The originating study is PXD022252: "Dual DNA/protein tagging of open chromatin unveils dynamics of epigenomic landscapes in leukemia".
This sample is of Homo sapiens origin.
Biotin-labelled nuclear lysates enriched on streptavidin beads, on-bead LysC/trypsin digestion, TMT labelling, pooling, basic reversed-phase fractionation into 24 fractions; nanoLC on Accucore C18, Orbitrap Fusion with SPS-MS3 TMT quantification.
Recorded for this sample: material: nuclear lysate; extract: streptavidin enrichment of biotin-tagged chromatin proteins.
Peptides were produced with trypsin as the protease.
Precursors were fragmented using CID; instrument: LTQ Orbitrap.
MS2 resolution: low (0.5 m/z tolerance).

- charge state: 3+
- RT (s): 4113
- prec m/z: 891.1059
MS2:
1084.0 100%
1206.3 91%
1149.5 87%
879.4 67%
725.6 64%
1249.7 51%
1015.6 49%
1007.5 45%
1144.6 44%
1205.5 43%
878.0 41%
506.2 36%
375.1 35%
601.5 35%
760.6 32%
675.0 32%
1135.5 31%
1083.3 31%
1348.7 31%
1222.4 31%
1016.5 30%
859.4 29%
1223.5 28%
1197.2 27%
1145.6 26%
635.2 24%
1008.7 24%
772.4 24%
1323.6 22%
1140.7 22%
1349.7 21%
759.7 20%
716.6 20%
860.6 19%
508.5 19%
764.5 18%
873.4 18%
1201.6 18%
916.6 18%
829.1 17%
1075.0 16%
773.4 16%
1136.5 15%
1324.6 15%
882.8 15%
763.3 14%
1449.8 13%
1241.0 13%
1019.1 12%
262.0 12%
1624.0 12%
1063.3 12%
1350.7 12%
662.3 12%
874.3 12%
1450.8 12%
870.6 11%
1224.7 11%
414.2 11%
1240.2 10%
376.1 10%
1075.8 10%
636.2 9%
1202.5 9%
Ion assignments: y2 = 262.0, y3 = 375.1, y3 M+1 = 376.1, b2 = 414.2, y4 = 506.2, b9++ = 508.5, b11++ = 601.5, y5 = 635.2, y5 M+1 = 636.2, y11++ = 662.3, b12++ = 675.0, b13-H2O++ = 716.6, b13++ = 725.6, y6 = 763.3, y13++ = 764.5, b6 = 772.4, y14++ = 829.1, b7 = 859.4, b7 M+1 = 860.6, b8 = 916.6, b9 = 1015.6, b9 M+1 = 1016.5, b18++ = 1019.1, b19++ = 1083.3, y9 = 1135.5, y9 M+1 = 1136.5, b10 = 1144.6, b10 M+1 = 1145.6, b20++ = 1149.5, b11 = 1201.6, b11 M+1 = 1202.5, b21++ = 1205.5, y10 = 1222.4, y10 M+1 = 1223.5, b22-H2O++ = 1240.2, y11 = 1323.6, y11 M+1 = 1324.6, b12 = 1348.7, b12 M+1 = 1349.7, b13 = 1449.8, b13 M+1 = 1450.8
Assignment: (tmt)-ALSGTLSGVEGFTSQEDQEMLSR
Assignment confidence: confident
Calculated mass: 2670.3010 Da
Precursor error: -1.9 ppm
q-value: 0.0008
From protein: DNA replication licensing factor MCM5 (MCM5, P33992)
Species: Homo sapiens
Peptide ends: one end was not made by the enzyme
Order not fixed by the main ion series: A1-L2, S3-L6, Q15-D17, S22-R23